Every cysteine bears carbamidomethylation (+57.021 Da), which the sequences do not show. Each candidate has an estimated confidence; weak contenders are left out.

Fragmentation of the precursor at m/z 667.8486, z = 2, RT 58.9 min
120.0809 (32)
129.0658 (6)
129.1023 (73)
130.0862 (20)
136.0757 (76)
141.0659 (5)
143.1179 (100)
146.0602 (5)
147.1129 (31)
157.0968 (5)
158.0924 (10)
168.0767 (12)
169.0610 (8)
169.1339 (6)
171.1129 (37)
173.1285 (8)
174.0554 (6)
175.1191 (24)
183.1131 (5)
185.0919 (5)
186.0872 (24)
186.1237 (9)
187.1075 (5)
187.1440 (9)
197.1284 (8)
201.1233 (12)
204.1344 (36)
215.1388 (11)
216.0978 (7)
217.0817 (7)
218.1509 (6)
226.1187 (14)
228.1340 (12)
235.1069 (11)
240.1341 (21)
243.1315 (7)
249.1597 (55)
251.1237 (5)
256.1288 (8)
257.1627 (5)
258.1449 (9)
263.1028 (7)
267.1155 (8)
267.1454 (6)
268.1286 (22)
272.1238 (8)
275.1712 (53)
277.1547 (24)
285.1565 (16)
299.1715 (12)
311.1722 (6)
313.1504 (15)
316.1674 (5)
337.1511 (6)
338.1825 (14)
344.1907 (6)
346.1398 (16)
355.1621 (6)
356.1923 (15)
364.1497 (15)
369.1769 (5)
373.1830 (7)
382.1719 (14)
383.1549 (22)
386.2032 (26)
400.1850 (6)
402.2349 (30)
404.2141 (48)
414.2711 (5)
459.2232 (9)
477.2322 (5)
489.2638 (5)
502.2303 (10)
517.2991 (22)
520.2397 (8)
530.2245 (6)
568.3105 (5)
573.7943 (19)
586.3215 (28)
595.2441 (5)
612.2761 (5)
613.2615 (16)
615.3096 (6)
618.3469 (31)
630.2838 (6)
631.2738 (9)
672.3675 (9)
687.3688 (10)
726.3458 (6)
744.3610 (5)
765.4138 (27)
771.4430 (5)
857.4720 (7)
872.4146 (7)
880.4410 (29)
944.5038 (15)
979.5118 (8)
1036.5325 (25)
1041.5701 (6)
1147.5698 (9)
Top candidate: AVQGVDFTIEAGK
Probability: 99%
Could also be: none found
Modifications: none | Chemical formula: C59H95N15O20 | Calculated mass: 1333.6878 Da | Matched intensity: 49% | Bonds covered: 11 of 12 | Protein match: Oligopeptide/dipeptide ABC transporter, ATP-binding protein (TDE_1068, F7IU52) | Position in protein: 24-36 | Protein's organism: Treponema denticola | Observed mass: 1333.683 Da
Annotated peaks: a2+ 143.12, y1-H2O+ 129.10, y3+ 275.17, y4+ 404.21, b2+ 171.11, y2+ 204.13, F immonium 120.08, y1+ 147.11, y6+ 618.35, y8+ 880.44, y7+ 765.41, y4-H2O+ 386.20, y10+ 1036.53, y5+ 517.30, y1-NH3+ 130.09, y11-H2O++ 573.79, internal VQG 285.16, internal DFT-H2O 346.14, b4+ 356.19, internal DFT 364.15, b4-H2O+ 338.18, b3+ 299.17, y2-H2O+ 186.12, y3-NH3+ 258.14, y11-NH3+ 1147.57, y9+ 979.51, internal GVD 272.12, internal QGVD 400.19, y3-H2O+ 257.16, internal DFTI 477.23, y2-NH3+ 187.11
Probable co-eluting peptide: IYISGLTPSPSAK/2 at m/z 667.37, with y2+ 218.15, b2+ 277.15, y4+ 402.23, y5+ 489.26, y6+ 586.32, y7+ 687.37, y9+ 857.47, y10+ 944.50

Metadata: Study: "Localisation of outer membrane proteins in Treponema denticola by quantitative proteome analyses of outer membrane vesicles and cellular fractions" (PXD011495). Biological source: Treponema denticola ATCC 35405. Experimental condition: strain: ATCC 35405. The sample was digested using trypsin. Measured on Q Exactive.